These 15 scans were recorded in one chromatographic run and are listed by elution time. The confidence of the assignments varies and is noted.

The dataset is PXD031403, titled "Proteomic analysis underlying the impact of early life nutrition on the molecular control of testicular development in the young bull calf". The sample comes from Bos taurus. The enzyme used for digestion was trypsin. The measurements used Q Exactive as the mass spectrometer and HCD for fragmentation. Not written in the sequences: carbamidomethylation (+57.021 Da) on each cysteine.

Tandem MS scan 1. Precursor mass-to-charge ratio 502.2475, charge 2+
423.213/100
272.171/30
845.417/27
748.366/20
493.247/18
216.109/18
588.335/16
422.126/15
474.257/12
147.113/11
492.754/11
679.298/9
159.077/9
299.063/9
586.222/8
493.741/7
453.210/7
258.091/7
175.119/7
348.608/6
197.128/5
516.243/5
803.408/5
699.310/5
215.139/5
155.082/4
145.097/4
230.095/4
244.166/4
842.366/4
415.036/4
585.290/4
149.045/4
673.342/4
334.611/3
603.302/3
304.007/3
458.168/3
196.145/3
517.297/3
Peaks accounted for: [(147.11, "y1"), (159.08, "b2"), (230.10, "internal-PC-CO"), (258.09, "internal-PC"), (423.21, "y7^2"), (458.17, "internal-PCAE"), (493.25, "prec-H2O^2"), (517.30, "y4"), (588.34, "y5"), (699.31, "internal-PCAEQI"), (748.37, "y6"), (845.42, "y7")]
Rank 1: GTPCAEQIK (99%)
Modifications: only the fixed ones
Theoretical neutral mass: 1002.4804 Da
Explained intensity: 52%
Bond coverage: 5 of 8
Measured neutral mass: 1002.480 Da

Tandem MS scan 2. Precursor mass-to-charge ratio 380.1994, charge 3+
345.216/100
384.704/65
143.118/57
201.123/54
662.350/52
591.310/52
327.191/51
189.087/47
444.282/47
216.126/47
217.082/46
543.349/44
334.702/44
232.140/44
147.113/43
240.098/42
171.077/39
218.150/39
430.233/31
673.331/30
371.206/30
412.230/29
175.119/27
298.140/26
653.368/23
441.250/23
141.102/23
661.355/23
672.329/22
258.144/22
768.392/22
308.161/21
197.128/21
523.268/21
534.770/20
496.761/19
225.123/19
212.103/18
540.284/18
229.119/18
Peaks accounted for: [(147.11, "y1"), (240.10, "b2-H2O"), (258.14, "y2-NH3"), (327.19, "y5^2"), (384.70, "y6^2"), (412.23, "y3"), (441.25, "y7^2"), (496.76, "y8-NH3^2"), (523.27, "y4-NH3"), (540.28, "y4"), (653.37, "y5"), (768.39, "y6")]
Rank 1: EQLDLQHQK (99%)
Modifications: none
Theoretical neutral mass: 1137.5778 Da
Explained intensity: 27%
Bond coverage: 6 of 8
Measured neutral mass: 1137.576 Da

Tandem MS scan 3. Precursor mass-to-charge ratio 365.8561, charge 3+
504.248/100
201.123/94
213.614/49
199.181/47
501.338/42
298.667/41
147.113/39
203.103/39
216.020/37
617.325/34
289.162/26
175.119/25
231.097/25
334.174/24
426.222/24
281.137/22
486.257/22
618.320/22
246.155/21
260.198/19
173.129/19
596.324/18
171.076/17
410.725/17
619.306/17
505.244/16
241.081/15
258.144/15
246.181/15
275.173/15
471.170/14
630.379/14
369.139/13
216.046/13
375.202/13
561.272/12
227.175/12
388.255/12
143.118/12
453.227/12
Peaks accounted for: [(175.12, "y1"), (213.61, "y4^2"), (231.10, "a2"), (241.08, "b2-H2O"), (289.16, "y3"), (298.67, "y6^2"), (369.14, "b3-H2O"), (410.73, "y8-NH3^2"), (426.22, "y4"), (596.32, "y6")]
Rank 1: EEQIGLHGGR (90%)
Modifications: none
Theoretical neutral mass: 1094.5469 Da
Explained intensity: 24%
Bond coverage: 4 of 9
Measured neutral mass: 1094.546 Da

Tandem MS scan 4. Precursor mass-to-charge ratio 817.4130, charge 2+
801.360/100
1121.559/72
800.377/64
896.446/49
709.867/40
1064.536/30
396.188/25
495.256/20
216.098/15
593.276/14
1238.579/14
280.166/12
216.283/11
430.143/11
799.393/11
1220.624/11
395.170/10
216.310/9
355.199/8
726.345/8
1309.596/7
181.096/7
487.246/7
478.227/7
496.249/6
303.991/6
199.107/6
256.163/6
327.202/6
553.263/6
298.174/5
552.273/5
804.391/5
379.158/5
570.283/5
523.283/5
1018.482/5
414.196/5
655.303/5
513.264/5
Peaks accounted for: [(181.10, "internal-PT-H2O"), (199.11, "internal-PT"), (216.10, "b2"), (280.17, "internal-PTV-H2O"), (298.17, "internal-PTV"), (355.20, "internal-PTVG"), (396.19, "b4-H2O"), (414.20, "b4"), (487.25, "y5"), (495.26, "b5-H2O"), (513.26, "b5"), (523.28, "internal-PTVGPA"), (552.27, "b6-H2O"), (553.26, "b6-NH3"), (570.28, "b6"), (709.87, "y15^2"), (799.39, "y8"), (896.45, "y9"), (1064.54, "y11"), (1121.56, "y12"), (1220.62, "y13")]
Rank 1: TNPTVGPAPPSQGPADK (90%)
Modifications: none
Theoretical neutral mass: 1632.8107 Da
Explained intensity: 54%
Bond coverage: 7 of 16
Measured neutral mass: 1632.811 Da

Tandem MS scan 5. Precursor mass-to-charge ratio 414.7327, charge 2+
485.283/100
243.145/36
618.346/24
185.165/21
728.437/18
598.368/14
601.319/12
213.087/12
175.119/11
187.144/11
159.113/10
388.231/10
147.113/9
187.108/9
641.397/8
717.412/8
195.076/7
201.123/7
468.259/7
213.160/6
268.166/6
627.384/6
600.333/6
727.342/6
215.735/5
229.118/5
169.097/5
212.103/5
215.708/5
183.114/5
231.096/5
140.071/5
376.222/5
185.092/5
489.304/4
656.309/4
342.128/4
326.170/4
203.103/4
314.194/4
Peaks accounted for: [(175.12, "y1"), (203.10, "a2"), (212.10, "internal-PN"), (213.09, "b2-H2O"), (231.10, "b2"), (243.15, "y4^2"), (326.17, "b3-H2O"), (388.23, "y3"), (468.26, "y4-NH3"), (485.28, "y4"), (598.37, "y5")]
Rank 1: ETLPNVR (95%)
Modifications: none
Theoretical neutral mass: 827.4501 Da
Explained intensity: 48%
Bond coverage: 4 of 6
Measured neutral mass: 827.451 Da

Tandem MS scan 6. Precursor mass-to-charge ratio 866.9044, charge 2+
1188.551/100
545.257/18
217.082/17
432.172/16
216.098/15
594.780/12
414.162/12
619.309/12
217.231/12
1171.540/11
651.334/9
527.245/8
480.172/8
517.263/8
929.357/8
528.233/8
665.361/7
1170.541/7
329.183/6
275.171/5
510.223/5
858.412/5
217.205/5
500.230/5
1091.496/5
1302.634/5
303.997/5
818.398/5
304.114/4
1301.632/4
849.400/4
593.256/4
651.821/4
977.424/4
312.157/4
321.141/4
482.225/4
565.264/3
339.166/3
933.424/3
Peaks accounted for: [(216.10, "internal-SQ"), (217.08, "b2"), (304.11, "b3"), (329.18, "internal-SQL"), (414.16, "b4-H2O"), (432.17, "b4"), (517.26, "a5"), (527.25, "b5-H2O"), (528.23, "b5-NH3"), (545.26, "b5"), (594.78, "y11^2"), (818.40, "y7"), (933.42, "y8"), (1091.50, "y10"), (1170.54, "y11-H2O"), (1188.55, "y11"), (1301.63, "y12"), (1302.63, "y12 M+1")]
Rank 1: SESQLPGTDTNNNDLK (90%)
Modifications: none
Theoretical neutral mass: 1731.7911 Da
Explained intensity: 66%
Bond coverage: 7 of 15
Measured neutral mass: 1731.794 Da

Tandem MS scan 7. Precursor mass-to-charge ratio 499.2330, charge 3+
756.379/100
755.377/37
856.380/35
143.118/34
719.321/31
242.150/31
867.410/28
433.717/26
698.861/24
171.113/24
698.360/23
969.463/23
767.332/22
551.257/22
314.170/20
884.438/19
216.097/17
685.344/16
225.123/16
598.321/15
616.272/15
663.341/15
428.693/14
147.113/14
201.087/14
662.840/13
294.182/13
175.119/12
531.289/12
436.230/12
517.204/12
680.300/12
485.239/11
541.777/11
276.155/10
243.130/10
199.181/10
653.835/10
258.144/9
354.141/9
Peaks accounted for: [(175.12, "y1"), (436.23, "y3"), (517.20, "b4"), (551.26, "y4"), (616.27, "b5"), (680.30, "y5"), (767.33, "y6")]
Rank 1: YSHEVLSEDNFR (90%)
Modifications: none
Theoretical neutral mass: 1494.6739 Da
Explained intensity: 13%
Bond coverage: 7 of 11
Measured neutral mass: 1494.677 Da

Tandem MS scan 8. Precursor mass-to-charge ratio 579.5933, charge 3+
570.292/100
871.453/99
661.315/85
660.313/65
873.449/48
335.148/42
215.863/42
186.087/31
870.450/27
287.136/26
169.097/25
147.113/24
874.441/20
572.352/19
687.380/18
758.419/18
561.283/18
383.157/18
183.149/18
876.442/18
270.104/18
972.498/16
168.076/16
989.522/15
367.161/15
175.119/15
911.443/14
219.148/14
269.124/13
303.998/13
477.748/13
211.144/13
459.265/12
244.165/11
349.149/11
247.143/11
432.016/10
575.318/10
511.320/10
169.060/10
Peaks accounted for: [(147.11, "y1"), (168.08, "b2-H2O"), (169.06, "b2-NH3"), (186.09, "b2"), (511.32, "y5-CH4SO"), (575.32, "y5")]
Rank 1: QGDEVSMHYDPM(+15.99)IAK (55%)
Measured neutral mass: 1735.758 Da

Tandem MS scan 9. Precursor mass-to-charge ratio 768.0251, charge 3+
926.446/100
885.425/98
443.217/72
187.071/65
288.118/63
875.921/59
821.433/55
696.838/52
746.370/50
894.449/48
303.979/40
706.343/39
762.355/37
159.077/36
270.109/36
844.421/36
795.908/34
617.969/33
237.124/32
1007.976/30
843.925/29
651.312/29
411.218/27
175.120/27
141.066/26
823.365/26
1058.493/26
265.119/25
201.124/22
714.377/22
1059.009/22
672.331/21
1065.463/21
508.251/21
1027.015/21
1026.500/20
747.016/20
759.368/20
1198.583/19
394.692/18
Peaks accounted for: [(159.08, "a2"), (175.12, "y1"), (187.07, "b2"), (201.12, "internal-VT"), (237.12, "internal-TY-CO"), (265.12, "internal-TY"), (270.11, "b3-H2O"), (288.12, "b3"), (394.69, "y6^2"), (411.22, "y7-CH4SO^2"), (443.22, "y7^2"), (651.31, "y5"), (696.84, "y12^2"), (714.38, "y13-CH4SO^2"), (746.37, "y13^2"), (762.36, "prec-NH3^3"), (795.91, "y14^2"), (843.93, "y15-CH4SO^2"), (844.42, "y15-CH4SO^2 M+1"), (875.92, "y15^2"), (885.43, "y7"), (894.45, "y16-CH4SO^2"), (926.45, "y16^2"), (1007.98, "y17^2"), (1026.50, "y18-CH4SO^2"), (1058.49, "y18^2"), (1198.58, "y10")]
Rank 1: GETYTCVVGHEALPHM(+15.99)VTER (99%)
Modifications: oxidation on M16
Theoretical neutral mass: 2301.0518 Da
Explained intensity: 75%
Bond coverage: 12 of 19
Measured neutral mass: 2301.053 Da

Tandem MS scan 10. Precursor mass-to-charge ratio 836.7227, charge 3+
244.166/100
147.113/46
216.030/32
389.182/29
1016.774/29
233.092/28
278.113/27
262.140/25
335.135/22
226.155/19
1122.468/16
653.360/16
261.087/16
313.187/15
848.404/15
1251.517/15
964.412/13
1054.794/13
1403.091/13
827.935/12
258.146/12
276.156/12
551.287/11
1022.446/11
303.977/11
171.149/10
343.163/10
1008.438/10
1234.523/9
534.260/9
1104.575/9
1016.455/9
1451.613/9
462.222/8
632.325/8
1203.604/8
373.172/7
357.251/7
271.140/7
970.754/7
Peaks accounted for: [(147.11, "y1"), (171.15, "a2"), (258.15, "y2-H2O"), (276.16, "y2"), (313.19, "b3"), (632.33, "y5"), (848.40, "y7"), (1008.44, "y8"), (1122.47, "y9"), (1251.52, "y10")]
Rank 1: VVNVSSSQGSQALENCSEDLQEK (90%)
Modifications: only the fixed ones
Theoretical neutral mass: 2507.1446 Da
Explained intensity: 23%
Bond coverage: 8 of 22
Measured neutral mass: 2507.146 Da

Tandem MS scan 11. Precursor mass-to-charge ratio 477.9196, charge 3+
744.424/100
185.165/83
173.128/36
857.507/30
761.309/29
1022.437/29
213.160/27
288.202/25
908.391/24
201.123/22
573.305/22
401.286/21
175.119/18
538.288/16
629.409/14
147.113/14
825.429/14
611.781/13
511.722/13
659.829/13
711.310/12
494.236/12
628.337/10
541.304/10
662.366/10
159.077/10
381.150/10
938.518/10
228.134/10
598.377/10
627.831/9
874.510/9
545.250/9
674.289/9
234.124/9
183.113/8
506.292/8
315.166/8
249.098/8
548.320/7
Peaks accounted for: [(175.12, "y1"), (228.13, "b2"), (288.20, "y2"), (381.15, "internal-NEH"), (401.29, "y3"), (494.24, "b4"), (506.29, "y8-CH4SO^2"), (538.29, "y8^2"), (548.32, "y4"), (627.83, "y10-CH4SO^2"), (628.34, "y10-CH4SO^2 M+1"), (659.83, "y10^2"), (662.37, "y5"), (825.43, "y6"), (874.51, "y7-CH4SO"), (938.52, "y7")]
Rank 1: LNEHLYNM(+15.99)IIR (99%)
Modifications: oxidation on M8
Theoretical neutral mass: 1430.7340 Da
Explained intensity: 27%
Bond coverage: 10 of 10
Measured neutral mass: 1430.737 Da
Likely also present: VLSLNFSECHTK, charge 3, m/z 478.91; its peaks: y1 147.11, b2 213.16, y4 545.25, y5 674.29, y7 908.39, y8 1022.44

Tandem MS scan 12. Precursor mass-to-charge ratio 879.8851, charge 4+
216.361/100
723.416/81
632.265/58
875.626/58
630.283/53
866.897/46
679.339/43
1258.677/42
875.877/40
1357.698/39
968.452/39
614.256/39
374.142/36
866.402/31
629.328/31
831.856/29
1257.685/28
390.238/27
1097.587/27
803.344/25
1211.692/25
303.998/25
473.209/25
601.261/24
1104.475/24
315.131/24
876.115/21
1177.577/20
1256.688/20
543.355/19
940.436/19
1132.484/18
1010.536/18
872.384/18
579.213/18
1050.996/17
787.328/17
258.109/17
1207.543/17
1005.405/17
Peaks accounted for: [(315.13, "internal-QEG"), (374.14, "internal-PM(+15.99)E"), (390.24, "y4"), (473.21, "internal-PM(+15.99)EV"), (614.26, "b7-H2O"), (632.27, "b7"), (679.34, "y13^2"), (723.42, "y7"), (866.40, "y17^2"), (866.90, "y17^2 M+1"), (875.63, "prec-NH3^4"), (875.88, "prec-NH3^4 M+1"), (968.45, "y19^2"), (1005.41, "b10"), (1010.54, "y10"), (1097.59, "y11"), (1104.48, "b11"), (1357.70, "y13")]
Rank 1: QGSGSSQPM(+15.99)EVQEGYGFGSDDPYSSAEPHVSGVK (90%)
Modifications: oxidation on M9
Theoretical neutral mass: 3515.5059 Da
Explained intensity: 53%
Bond coverage: 10 of 33
Measured neutral mass: 3515.511 Da

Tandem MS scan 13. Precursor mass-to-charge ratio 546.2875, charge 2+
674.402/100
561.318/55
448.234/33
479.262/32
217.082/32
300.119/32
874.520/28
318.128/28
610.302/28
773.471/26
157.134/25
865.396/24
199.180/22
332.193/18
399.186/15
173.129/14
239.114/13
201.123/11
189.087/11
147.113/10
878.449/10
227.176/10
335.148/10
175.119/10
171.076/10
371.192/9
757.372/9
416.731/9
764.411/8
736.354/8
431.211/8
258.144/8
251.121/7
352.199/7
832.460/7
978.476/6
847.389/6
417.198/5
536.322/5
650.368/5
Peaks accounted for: [(147.11, "y1"), (199.18, "a2"), (227.18, "b2"), (258.14, "y2-H2O"), (736.35, "y6"), (847.39, "y7-H2O"), (865.40, "y7"), (978.48, "y8")]
Rank 1: LLEMLDTEK (90%)
Modifications: none
Theoretical neutral mass: 1090.5580 Da
Explained intensity: 13%
Bond coverage: 4 of 8
Measured neutral mass: 1090.560 Da
Likely also present: TDTVLILCR, charge 2, m/z 545.80; its peaks: y1 175.12, b2 217.08, b3 318.13, y2 335.15, b4 417.20, y3 448.23, y4 561.32, y5 674.40, y6 773.47, y7 874.52

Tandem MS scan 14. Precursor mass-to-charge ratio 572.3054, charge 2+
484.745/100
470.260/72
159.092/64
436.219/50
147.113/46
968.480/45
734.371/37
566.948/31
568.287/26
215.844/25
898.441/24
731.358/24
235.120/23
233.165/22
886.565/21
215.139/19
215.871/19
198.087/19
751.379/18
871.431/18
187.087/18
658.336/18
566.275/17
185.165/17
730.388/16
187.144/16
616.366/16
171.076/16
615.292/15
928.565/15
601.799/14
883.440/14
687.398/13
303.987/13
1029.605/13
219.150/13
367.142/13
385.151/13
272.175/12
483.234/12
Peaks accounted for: [(147.11, "y1"), (233.17, "a2"), (883.44, "y7")]
Rank 1: FLELHLEDK (90%)
Modifications: none
Theoretical neutral mass: 1142.5972 Da
Explained intensity: 8%
Bond coverage: 2 of 8
Measured neutral mass: 1142.596 Da
Likely also present: QSWLAYPHYTPPEK, charge 3, m/z 572.95; its peaks: y4 470.26, y6 734.37, y7 871.43, y8 968.48

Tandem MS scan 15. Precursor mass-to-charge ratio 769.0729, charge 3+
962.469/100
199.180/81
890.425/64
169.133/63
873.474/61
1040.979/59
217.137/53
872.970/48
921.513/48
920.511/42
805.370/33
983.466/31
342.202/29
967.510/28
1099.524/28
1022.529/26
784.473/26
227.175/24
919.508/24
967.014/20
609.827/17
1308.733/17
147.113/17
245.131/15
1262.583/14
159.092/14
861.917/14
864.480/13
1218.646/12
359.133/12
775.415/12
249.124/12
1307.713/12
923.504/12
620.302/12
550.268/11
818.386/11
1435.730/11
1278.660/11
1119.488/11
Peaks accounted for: [(147.11, "y1"), (159.09, "immonium W"), (217.14, "a2"), (245.13, "b2"), (784.47, "y6"), (872.97, "y15^2"), (873.47, "y15^2 M+1"), (923.50, "y16^2"), (967.01, "y17^2"), (967.51, "y17^2 M+1"), (1022.53, "y18-NH3^2"), (1435.73, "y12")]
Rank 1: LMQSTPVIDGHNDLPWQLLK (90%)
Modifications: none
Theoretical neutral mass: 2304.1936 Da
Explained intensity: 29%
Bond coverage: 7 of 19
Measured neutral mass: 2304.197 Da